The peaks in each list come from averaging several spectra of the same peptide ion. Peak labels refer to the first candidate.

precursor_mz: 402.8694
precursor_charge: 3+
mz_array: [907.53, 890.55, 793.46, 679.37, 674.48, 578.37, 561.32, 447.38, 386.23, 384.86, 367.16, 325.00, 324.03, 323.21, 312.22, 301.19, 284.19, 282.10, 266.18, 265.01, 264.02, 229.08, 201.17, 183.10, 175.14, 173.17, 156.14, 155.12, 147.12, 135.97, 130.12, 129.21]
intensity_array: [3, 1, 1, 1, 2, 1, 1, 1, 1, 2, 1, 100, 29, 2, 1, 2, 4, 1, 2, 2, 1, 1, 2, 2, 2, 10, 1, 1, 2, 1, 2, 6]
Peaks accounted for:
a2	173.17
y1-H2O	129.21
y2	284.19
y7	907.53
y2-H2O	266.18
b2	201.17
y5	679.37
Best match: VTVNNTMYHK (confidence 90%)
Mods: none; Formula: C52H83N15O16S; Matched intensity: 15%; Bonds covered: 4 of 9

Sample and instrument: Organism(s): Zea mays. Fragmented using HCD. Fragment tolerance: 0.5 m/z.